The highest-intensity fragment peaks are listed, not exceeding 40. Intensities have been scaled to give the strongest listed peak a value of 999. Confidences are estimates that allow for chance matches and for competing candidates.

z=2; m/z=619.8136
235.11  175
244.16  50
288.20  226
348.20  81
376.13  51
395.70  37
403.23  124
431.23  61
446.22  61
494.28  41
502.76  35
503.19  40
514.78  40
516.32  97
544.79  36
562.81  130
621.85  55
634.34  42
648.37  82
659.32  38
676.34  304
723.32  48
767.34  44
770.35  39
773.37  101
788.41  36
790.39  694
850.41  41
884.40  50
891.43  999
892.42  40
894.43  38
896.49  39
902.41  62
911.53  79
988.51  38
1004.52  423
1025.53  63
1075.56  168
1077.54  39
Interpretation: YALTNC(+57.02)LDIR (tentative, 50%); alternatively YALTNC(+57.02)IDIR (tentative, 50%)
Leucine and isoleucine cannot be told apart here.
Precursor neutral mass: 1237.613 Da
Labelled peaks for the leading candidate:
* 891.43 = y7
* 790.39 = y6
* 1004.52 = y8
* 676.34 = y5
* 288.20 = y2
* 235.11 = b2
* 1075.56 = y9
* 403.23 = y3
* 773.37 = y6-17
* 516.32 = y4
* 348.20 = b3
* 446.22 = y7(2+)
* 431.23 = b4-18
* 376.13 = int TNC(+57.02)
* 723.32 = b6
* 503.19 = int NC(+57.02)LD
* 659.32 = y5-17
* 395.70 = y6(2+)
* 502.76 = y8(2+)

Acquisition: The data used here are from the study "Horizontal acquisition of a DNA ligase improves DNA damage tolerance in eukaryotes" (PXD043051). In terms of species, the sample is from Adineta vaga. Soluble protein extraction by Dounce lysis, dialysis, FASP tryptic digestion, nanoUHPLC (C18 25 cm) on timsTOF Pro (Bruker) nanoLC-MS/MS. Digestion protease: trypsin. Note that the instrument was timsTOF Pro.